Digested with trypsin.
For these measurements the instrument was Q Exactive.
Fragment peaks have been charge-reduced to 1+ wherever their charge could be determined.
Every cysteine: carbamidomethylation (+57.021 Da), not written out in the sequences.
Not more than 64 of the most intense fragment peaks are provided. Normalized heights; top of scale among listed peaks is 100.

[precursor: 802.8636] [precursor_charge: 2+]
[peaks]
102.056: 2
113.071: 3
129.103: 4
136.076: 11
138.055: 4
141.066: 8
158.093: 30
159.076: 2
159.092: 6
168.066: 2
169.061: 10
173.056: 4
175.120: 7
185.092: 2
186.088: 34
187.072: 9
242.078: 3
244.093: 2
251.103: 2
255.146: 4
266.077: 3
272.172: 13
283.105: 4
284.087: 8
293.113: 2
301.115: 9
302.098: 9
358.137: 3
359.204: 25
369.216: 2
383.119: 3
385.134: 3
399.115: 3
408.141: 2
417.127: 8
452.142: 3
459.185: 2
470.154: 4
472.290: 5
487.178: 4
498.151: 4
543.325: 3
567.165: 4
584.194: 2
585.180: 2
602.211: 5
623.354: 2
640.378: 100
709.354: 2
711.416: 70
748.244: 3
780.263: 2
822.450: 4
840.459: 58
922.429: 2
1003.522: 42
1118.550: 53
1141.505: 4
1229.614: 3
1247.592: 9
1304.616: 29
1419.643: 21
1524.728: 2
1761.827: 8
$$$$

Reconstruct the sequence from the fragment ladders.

Precursor record: m/z 802.8636 | charge 2+ | neutral mass 1603.713 Da.

y ladder from the C-terminus, baseline water + proton = 19.018:
y1 175.120: +156.102 = R
y2 272.172: +97.052 = P
y3 359.204: +87.032 = S
y4 472.290: +113.086 = L/I
y5 543.325: +71.035 = A
y6 640.378: +97.053 = P
y7 711.416: +71.038 = A
y8 840.459: +129.043 = E
y9 1003.522: +163.063 = Y
y10 1118.550: +115.028 = D
y11 1247.592: +129.042 = E
y12 1304.616: +57.024 = G
y13 1419.643: +115.027 = D
From the final y ion to the full peptide (MH+): 185.08 = a gap (could be A + N, or G + Q, in either order)

b ladder (N-terminus first), start = proton (1.007):
b2 186.088: +185.081 = a gap (could be A + N, or G + Q, in either order)
b3 301.115: +115.027 = D
b4 358.137: +57.022 = G
b5 487.178: +129.041 = E
b6 602.211: +115.033 = D

The steps fix {185.081}DGEDYEAPALSPR, where a mass stands for residues that they leave open. L stands for leucine or isoleucine, which have the same mass.

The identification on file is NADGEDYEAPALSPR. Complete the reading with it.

- NA: calculated 185.080, observed 185.081
Peptide mass: 1603.711 Da (calculated).

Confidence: very high
Peak assignments: 102.056 imm(E); 136.076 imm(Y); 158.093 a2+; 159.076 internal AD-CO; 169.061 b2-NH3+; 173.056 internal DG; 175.120 y1+; 185.092 internal SP; 186.088 b2+; 187.072 internal AD; 244.093 internal ADG; 255.146 y2-NH3+; 272.172 y2+; 283.105 b3-H2O+; 284.087 b3-NH3+; 293.113 internal YE; 301.115 b3+; 302.098 internal DGE; 358.137 b4+; 359.204 y3+; 369.216 internal PALS; 408.141 internal EDY; 417.127 internal DGED; 459.185 a5+; 470.154 b5-NH3+; 472.290 y4+; 487.178 b5+; 543.325 y5+; 584.194 b6-H2O+; 585.180 b6-NH3+; 602.211 b6+; 623.354 y6-NH3+; 640.378 y6+; 711.416 y7+; 748.244 b7-NH3+; 822.450 y8-H2O+; 840.459 y8+; 1003.522 y9+; 1118.550 y10+; 1247.592 y11+; 1304.616 y12+; 1419.643 y13+